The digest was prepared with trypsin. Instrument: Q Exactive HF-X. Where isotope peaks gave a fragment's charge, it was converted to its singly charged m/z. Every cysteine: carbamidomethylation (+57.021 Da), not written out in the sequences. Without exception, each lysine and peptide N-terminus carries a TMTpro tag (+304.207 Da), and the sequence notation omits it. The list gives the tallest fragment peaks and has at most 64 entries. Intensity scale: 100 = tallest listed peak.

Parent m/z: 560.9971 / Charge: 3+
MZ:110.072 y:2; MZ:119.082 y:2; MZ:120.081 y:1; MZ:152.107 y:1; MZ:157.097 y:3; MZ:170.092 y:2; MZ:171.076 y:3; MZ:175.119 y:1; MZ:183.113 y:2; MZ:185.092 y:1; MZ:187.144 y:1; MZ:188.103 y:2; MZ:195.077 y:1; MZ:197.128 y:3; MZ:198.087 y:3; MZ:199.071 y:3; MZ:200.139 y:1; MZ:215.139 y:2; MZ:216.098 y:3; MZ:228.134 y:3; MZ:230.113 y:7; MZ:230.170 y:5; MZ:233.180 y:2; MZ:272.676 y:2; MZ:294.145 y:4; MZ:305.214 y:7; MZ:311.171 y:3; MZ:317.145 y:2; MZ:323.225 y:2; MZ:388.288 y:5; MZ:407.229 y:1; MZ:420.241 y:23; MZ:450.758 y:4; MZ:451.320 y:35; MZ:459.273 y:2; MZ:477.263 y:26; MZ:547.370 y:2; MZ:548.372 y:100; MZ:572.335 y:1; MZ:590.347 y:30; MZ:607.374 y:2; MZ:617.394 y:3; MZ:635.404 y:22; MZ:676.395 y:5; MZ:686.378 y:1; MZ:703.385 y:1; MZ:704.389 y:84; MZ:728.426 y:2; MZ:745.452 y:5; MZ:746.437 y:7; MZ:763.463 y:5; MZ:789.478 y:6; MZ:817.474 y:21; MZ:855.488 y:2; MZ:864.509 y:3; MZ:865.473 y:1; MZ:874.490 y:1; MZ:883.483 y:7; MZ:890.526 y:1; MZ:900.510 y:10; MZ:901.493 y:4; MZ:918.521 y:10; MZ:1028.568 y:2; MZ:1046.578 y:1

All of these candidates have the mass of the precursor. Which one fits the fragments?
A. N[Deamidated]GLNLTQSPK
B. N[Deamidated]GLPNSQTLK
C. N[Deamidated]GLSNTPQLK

A; N[Deamidated]GLNLTQSPK. Matches among the b and y ions: 12 for A, 4 for B and 4 for C.

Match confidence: very strong
Fragment ions: y1 at 451.32, y2 at 548.37, y3 at 635.40, y4 at 763.46, y5 at 864.51, b1 at 420.24, b2 at 477.26, b3 at 590.35, b4 at 704.39, b5 at 817.47, b6 at 918.52, b7 at 1046.58, y3-H2O at 617.39, y4-H2O at 745.45, y4-NH3 at 746.44, b3-H2O at 572.34, b4-H2O at 686.38, b6-H2O at 900.51, b6-NH3 at 901.49, b7-H2O at 1028.57, a4 at 676.40, a5 at 789.48, a6 at 890.53, int SP-CO at 157.10, int SP at 185.09, int LT-CO at 187.14, int QS-CO at 188.10, int LT-H2O at 197.13, int QS-H2O at 198.09, int LN-CO at 200.14, int LT at 215.14, int QS at 216.10, int LN at 228.13, int TQ at 230.11, int TQS at 317.15, intact tag at 305.21